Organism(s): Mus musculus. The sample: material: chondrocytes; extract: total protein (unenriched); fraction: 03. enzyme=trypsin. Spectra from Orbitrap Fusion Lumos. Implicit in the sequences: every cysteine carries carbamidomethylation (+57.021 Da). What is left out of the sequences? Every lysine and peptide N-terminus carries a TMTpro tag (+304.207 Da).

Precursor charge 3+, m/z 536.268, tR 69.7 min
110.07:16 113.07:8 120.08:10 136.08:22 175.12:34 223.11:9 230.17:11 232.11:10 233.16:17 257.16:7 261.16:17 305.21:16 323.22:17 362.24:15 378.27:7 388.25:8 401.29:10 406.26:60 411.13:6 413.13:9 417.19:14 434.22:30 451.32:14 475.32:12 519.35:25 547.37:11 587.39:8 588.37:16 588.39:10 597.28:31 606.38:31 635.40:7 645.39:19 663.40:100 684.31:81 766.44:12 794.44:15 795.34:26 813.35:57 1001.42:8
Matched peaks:
- y1, 175.12
- y3, 434.22
- y4, 597.28
- y5, 684.31
- y6, 813.35
- y8, 1001.42
- b1, 406.26
- b2, 519.35
- b3, 606.38
- b4, 663.40
- b5, 794.44
- y2-17, 257.16
- y3-17, 417.19
- y6-18, 795.34
- b3-18, 588.37
- b4-18, 645.39
- a1, 378.27
- a4, 635.40
- a5, 766.44
- SYC internal, 411.13
- imm(Y), 136.08
- whole tag, 305.21
Rank 1: TLSGMESYCVR, very strong
Calculated mass: 1605.7816 Da; Matched intensity: 75%; Backbone bonds with an ion: 9 of 10; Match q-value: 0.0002; Species: Mus musculus